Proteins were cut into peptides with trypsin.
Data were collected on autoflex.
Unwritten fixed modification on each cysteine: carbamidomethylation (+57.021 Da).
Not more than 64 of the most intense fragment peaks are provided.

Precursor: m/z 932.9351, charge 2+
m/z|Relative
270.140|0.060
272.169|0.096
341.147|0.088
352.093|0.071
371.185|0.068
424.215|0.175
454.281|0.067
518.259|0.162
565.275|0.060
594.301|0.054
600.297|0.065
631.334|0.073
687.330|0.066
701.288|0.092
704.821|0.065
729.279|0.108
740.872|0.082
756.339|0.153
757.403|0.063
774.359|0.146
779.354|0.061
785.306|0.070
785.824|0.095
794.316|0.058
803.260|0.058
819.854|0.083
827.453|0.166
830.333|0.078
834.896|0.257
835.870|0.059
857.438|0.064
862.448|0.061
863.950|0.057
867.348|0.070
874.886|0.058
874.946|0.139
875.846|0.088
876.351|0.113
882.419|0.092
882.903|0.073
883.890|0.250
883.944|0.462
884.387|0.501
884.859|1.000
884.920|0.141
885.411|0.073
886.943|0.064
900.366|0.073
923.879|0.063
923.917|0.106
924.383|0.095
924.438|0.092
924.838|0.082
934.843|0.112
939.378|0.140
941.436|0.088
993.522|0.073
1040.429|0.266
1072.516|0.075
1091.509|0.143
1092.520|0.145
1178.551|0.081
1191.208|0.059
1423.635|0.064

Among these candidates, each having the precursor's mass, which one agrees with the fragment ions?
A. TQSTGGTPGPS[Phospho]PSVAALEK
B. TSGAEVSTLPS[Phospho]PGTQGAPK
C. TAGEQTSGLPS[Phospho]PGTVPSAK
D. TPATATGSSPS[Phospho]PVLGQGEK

D fits best. Matched b and y fragment ions: 1 for A, 1 for B, 1 for C and 11 for D.

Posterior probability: 0.99
Assignments: 270.14 (b3) | 424.22 (b5-H2O) | 518.26 (y5) | 600.30 (b7) | 631.33 (y6) | 687.33 (b8) | 756.34 (b9-H2O) | 774.36 (b9) | 827.45 (y8) | 882.42 (y18^2+) | 883.94 (precursor-H3PO4^2+) | 923.92 (precursor-H2O^2+) | 924.44 (precursor-NH3^2+) | 993.52 (y10-H3PO4) | 1091.51 (y10) | 1092.52 (y10 13C) | 1178.55 (y11) | 1423.64 (y14)